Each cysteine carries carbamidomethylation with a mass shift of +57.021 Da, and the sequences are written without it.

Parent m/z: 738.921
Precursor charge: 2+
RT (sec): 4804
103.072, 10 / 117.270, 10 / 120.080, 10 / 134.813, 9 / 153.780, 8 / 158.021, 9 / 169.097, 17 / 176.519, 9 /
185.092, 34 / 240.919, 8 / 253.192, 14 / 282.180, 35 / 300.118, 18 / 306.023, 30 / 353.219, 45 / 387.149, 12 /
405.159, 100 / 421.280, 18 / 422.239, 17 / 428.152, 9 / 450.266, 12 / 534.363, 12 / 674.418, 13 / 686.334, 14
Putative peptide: [+26.0157]-LLPALASVPALPSDS - 0.40
Precursor neutral mass: 1475.827 Da
Ions assigned: 405.159: y4, 686.334: y7, 253.192: b2, 421.280: b4, 534.363: b5, 387.149: y4-H2O, 674.418: b7-H2O, 282.180: int. LPA, 300.118: int. PSD, 353.219: int. PALA

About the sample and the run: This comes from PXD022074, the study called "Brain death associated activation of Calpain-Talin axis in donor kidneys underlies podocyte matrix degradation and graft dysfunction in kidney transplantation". The analysed material came from Homo sapiens. Recorded for this sample: run type: fraction series; material: kidney cortex biopsy, pooled; fraction: gel slice 14. The peptides come from proteins digested with trypsin. Which instrument? Q Exactive HF.